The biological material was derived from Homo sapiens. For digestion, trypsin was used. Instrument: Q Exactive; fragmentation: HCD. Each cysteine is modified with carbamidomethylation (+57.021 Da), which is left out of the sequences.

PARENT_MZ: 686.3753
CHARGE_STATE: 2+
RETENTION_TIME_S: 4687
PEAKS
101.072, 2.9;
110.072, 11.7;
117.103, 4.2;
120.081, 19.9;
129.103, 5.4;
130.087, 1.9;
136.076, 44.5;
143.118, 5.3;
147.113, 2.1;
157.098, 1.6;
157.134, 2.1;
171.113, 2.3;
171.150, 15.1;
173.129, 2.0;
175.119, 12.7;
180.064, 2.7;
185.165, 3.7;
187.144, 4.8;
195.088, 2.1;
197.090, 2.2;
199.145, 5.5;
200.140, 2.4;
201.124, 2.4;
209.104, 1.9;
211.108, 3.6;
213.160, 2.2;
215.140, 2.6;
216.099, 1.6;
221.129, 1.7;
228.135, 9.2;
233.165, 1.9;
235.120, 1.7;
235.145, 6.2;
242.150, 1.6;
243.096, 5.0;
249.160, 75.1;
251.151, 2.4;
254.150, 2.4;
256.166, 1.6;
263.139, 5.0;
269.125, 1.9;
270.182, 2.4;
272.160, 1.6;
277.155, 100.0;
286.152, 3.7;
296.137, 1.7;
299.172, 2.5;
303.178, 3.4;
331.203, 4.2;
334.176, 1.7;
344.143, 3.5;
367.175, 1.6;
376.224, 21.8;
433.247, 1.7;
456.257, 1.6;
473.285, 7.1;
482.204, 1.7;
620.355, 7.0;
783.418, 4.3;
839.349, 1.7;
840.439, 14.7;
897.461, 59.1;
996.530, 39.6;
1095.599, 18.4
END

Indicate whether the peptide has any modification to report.
Modifications to report: none.

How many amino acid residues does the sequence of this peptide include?
Number of residues: 12.

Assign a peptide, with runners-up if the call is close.
LYVVGGYFGIQR
Confidence in the match: 99%

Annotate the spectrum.
175.119 [y1], 303.178 [y2], 473.285 [y4], 620.355 [y5], 783.418 [y6], 840.439 [y7], 897.461 [y8], 996.530 [y9], 1095.599 [y10], 277.155 [b2], 376.224 [b3], 286.152 [y2-17], 456.257 [y4-17], 249.160 [a2], 129.103 [internal VG-28], 143.118 [internal GI-28], 157.098 [internal VG], 171.113 [internal GI], 171.150 [internal VV-28], 199.145 [internal VV], 235.145 [internal YV-28], 242.150 [internal IQ], 256.166 [internal VVG], 263.139 [internal YV], 299.172 [internal GIQ], 101.072 [Imm-Q], 120.081 [Imm-F], 136.076 [Imm-Y]

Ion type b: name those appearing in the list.
b2 and b3.

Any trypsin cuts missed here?
Count: 0.

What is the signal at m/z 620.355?
The ion at m/z 620.355 is y5, corresponding to the last 5 residues (FGIQR), charge 1+.

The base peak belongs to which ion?
At m/z 277.155 the ion is b2, which denotes the first 2 residues (LY), charge 1+.